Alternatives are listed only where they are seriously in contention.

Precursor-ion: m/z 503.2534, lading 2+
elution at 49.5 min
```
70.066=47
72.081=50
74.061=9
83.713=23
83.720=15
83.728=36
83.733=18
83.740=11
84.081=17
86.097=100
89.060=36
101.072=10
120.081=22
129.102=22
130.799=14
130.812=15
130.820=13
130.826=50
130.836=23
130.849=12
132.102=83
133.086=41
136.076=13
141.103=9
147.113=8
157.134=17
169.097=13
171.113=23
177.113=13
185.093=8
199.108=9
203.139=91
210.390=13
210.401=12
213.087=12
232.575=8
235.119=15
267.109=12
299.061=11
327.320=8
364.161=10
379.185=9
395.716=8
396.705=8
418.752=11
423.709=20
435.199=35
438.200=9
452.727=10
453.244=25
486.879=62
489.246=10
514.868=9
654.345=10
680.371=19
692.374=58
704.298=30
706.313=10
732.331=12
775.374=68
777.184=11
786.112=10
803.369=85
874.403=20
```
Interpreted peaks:
* 132.102 = y1 +L
* 203.139 = y2 +A
* 169.097 = b2 +AP
* 435.199 = b4 +HE
* 704.298 = b7 +PDG
* 803.369 = b8 +V
* 874.403 = b9 +A
* 141.103 = a2
* 775.374 = a8
* 364.161 = PHE internal
* 70.066 = Imm-P
* 72.081 = Imm-V
* 86.097 = Imm-L/I
Best candidate: APHEPDGVAL
Est. probability: 0.98
Could also be: none found
Modifications: none; Backbone bonds with an ion: 5 of 9; Neutral mass: 1004.492 Da; Residues whose order the peaks leave open: A1-P2, H3-E4, P5-G7

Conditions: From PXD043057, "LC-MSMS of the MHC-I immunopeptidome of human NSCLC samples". The sample under study is from Homo sapiens. Recorded for this sample: material: lung tumor tissue; clinical group: non-small cell lung carcinoma; extract: MHC class I immunoprecipitation (W6/32), eluted peptides. Keep in mind that nobody digested this sample with a protease before measuring it. Measured on orbitrap.